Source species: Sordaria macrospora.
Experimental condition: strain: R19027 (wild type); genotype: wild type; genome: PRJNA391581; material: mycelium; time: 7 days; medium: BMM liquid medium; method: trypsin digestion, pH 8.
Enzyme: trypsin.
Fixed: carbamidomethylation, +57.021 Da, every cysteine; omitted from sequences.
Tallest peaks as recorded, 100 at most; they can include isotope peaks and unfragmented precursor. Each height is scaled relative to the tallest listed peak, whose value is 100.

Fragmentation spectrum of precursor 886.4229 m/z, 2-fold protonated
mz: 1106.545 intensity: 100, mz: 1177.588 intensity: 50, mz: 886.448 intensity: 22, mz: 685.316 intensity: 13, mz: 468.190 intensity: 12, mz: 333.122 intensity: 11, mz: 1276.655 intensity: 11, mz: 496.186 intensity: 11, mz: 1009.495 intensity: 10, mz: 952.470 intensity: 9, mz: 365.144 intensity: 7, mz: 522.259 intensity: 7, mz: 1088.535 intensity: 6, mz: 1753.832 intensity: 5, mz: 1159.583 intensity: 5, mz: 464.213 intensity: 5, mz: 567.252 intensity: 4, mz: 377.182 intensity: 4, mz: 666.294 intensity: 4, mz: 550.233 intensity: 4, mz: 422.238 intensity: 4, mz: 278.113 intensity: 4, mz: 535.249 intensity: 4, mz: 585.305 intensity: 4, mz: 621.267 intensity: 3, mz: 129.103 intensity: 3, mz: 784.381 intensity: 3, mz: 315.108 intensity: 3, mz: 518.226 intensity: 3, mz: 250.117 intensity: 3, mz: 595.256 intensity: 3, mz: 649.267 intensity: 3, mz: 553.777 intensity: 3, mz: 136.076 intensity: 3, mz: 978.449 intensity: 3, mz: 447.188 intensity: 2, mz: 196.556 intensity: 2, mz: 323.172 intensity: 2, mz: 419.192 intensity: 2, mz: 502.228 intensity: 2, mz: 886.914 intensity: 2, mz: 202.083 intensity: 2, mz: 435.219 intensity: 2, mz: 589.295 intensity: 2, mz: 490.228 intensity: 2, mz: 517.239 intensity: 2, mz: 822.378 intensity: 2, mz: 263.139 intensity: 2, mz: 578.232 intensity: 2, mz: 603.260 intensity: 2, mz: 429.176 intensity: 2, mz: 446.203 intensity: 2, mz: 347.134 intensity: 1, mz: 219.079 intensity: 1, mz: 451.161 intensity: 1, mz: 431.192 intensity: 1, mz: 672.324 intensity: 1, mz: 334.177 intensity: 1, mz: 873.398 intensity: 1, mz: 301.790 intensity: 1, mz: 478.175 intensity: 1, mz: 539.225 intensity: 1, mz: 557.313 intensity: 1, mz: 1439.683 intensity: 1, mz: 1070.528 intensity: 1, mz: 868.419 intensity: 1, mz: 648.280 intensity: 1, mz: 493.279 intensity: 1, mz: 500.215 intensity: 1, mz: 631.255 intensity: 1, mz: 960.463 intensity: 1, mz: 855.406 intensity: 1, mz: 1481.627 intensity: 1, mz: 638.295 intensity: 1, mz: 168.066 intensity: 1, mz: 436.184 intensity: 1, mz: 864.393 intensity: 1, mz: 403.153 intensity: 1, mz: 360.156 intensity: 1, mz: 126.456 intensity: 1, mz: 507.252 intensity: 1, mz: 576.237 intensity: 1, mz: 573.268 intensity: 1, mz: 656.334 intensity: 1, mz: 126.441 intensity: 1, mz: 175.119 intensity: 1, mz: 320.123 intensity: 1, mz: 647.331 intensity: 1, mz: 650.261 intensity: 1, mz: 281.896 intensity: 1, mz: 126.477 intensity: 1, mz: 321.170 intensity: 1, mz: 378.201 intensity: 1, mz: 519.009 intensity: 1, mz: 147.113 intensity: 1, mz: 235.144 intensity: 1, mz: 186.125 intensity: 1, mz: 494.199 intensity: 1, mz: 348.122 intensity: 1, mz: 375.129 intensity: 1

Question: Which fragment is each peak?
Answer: y1 (147.113); y4 (378.201); y5 (435.219); y7 (685.316); y8 (784.381); y10 (952.470); y11 (1009.495); y12 (1106.545); y12 2+ (553.777); y13 (1177.588); y13 2+ (589.295); y14 (1276.655); b2 (219.079); b3 (333.122); b4 (496.186); b5 (595.256); b6 (666.294); y1-H2O (129.103); y12-H2O (1088.535); y13-H2O (1159.583); b3-H2O (315.108); b4-H2O (478.175); b5-NH3 (578.232); b6-H2O (648.280); b6-NH3 (649.267); a4 (468.190); a6 (638.295); internal SN (202.083); internal YV-CO (235.144); internal NY-CO (250.117); internal YV (263.139); internal NY (278.113); internal APGP (323.172); internal YVA (334.177); internal SNY-H2O (347.134); internal SNY (365.144); internal NYV (377.182); internal PGPAV (422.238); internal SNYV (464.213); internal PGPAVY (585.305); imm. Y (136.076)

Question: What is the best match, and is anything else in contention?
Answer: MSNYVAPGPAVYSGGSSK
Confidence: very high